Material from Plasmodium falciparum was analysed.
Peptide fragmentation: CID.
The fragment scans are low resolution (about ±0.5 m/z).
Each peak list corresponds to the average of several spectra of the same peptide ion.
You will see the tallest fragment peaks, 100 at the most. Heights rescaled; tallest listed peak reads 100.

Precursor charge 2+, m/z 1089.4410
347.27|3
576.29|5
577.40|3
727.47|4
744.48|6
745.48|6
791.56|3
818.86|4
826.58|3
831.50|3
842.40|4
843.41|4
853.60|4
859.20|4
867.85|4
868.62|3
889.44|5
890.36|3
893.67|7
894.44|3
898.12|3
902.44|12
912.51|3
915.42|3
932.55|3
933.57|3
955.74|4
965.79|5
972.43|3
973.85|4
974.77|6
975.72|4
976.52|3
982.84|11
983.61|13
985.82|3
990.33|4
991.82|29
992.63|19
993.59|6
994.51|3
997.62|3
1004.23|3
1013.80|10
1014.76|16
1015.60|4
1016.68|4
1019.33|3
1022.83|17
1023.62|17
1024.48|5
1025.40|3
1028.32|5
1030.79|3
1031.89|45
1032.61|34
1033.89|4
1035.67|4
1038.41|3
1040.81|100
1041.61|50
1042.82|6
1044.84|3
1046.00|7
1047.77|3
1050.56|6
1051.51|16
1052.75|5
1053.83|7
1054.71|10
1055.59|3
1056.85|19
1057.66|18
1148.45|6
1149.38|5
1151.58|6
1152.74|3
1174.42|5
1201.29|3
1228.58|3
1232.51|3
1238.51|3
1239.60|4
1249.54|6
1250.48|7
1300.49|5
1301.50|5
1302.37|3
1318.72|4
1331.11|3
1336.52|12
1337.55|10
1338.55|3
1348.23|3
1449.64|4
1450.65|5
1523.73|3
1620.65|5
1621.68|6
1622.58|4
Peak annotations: 889.44 y8, 990.33 y9 +T, 1148.45 y11 +GT, 1249.54 y12 +T, 1336.52 y13 +S, 1449.64 y14 +L, 1620.65 y16 +GN, 1032.61 y19(2+) +YS[Phospho]L, 842.40 b7, 576.29 y6-H3PO4, 791.56 y8-H3PO4, 972.43 y9-H2O, 1050.56 y11-H3PO4, 1151.58 y12-H3PO4, 1232.51 y12-NH3, 1238.51 y13-H3PO4, 983.61 y19-H3PO4(2+), 347.27 b3-H3PO4, 744.48 b7-H3PO4, 831.50 b8-H3PO4, 932.55 b9-H3PO4, 1040.81 p-H3PO4(2+), 890.36 y8 isotope, 1152.74 y12-H3PO4 isotope, 1337.55 y13 isotope
Best match: NYS[Phospho]LGNLSTGTTSQGS[Phospho]TSSR - long shot; or NYS[Phospho]LGNLSTGTTSQGSTS[Phospho]SR - long shot; or NYS[Phospho]LGNLSTGTTSQGSTSS[Phospho]R - long shot; or NYS[Phospho]LGNLSTGTTSQGST[Phospho]SSR - long shot